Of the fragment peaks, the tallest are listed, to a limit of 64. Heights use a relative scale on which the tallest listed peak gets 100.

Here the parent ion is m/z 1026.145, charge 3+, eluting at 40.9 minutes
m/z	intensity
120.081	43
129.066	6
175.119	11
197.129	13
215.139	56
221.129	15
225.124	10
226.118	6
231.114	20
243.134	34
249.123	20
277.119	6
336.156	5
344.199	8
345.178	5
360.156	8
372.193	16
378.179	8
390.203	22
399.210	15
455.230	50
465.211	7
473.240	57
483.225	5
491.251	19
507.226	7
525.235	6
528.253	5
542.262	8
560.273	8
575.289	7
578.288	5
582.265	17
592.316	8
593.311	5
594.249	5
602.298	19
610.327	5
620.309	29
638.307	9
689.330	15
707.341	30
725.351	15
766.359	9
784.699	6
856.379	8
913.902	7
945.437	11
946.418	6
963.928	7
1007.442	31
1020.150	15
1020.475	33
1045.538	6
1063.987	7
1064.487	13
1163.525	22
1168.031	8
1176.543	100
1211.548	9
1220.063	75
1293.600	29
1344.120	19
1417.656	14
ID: EIFTFSPQISTNGPEHQPNGETHESHR - firm
Modifications: none
Formula: C132H194N40O46
Theoretical neutral mass: 3075.4071 Da
Matched intensity: 78%
Bond coverage: 14 of 26
Fragment annotation:
mz,ion
120.081,Imm-F
175.119,y(1)
215.139,a(2)
221.129,int(FT-CO)
225.124,b(2)-H2O
226.118,int(PQ)
231.114,int(FT-H2O)
243.134,b(2)
249.123,int(FT)
336.156,int(TFS)
372.193,b(3)-H2O
390.203,b(3)
399.210,y(3)
473.240,b(4)-H2O
483.225,int(FTFS)
491.251,b(4)
528.253,y(4)
582.265,y(10)^2
620.309,b(5)-H2O
707.341,b(6)-H2O
725.351,b(6)
766.359,y(6)
856.379,y(15)^2
945.437,y(25)^3
963.928,y(17)^2
1007.442,y(18)^2
1020.150,precursor-H2O^3
1020.475,precursor-NH3^3
1045.538,b(9)-H2O
1063.987,y(19)^2
1064.487,y(19)^2+i
1163.525,y(10)
1168.031,y(21)-NH3^2
1176.543,y(21)^2
1211.548,y(22)-NH3^2
1220.063,y(22)^2
1293.600,y(23)^2
1344.120,y(24)^2
1417.656,y(25)^2

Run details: Organism of origin: Homo sapiens. The protease used was trypsin. Fragmentation method: HCD.